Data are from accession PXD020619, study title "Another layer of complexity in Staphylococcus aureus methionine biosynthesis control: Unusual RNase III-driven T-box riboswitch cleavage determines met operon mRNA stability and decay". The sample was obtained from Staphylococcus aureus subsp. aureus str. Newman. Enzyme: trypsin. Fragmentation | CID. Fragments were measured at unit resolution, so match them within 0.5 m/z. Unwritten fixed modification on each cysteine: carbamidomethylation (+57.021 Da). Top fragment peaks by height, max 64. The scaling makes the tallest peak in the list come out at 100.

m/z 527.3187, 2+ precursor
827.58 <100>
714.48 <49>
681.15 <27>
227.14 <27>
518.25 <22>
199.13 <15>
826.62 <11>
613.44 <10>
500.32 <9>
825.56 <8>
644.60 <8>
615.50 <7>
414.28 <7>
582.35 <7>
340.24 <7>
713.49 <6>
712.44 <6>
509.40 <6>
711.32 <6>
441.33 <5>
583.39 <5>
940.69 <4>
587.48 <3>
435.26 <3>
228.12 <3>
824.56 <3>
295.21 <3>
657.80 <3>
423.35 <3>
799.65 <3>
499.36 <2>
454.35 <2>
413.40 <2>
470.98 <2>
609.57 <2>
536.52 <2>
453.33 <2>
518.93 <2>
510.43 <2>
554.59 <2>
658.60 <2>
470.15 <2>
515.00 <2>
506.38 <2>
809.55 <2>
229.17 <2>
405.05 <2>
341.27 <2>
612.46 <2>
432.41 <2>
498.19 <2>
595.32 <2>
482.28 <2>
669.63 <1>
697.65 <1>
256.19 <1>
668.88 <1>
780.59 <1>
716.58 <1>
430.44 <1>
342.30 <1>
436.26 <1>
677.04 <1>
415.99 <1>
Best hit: LLITLDETK[Label:13C(6)15N(2)] (firm, 99%)
Modified residues: a heavy SILAC label on K9 | Theoretical neutral mass: 1052.6209 Da | Precursor mass error: +1.9 ppm | Explained intensity: 61% | Backbone bonds with an ion: 5 of 8 | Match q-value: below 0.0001 | From protein: Uncharacterized protein (NWMN_0641, A0A0H3KEX5) | Location: 8-16 | Organism: Staphylococcus aureus | Order taken from the database: D6-K9
Ions assigned: 500.32: y4+, 613.44: y5+ +L, 714.48: y6+ +T, 827.58: y7+ +I, 414.28: y7++, 940.69: y8+ +L, 470.98: y8++, 227.14: b2+ +LL, 340.24: b3+ +I, 441.33: b4+ +T, 423.35: b4-H2O+, 536.52: b5-H2O+, 199.13: a2+, 413.40: a4+, 518.25: parent-H2O++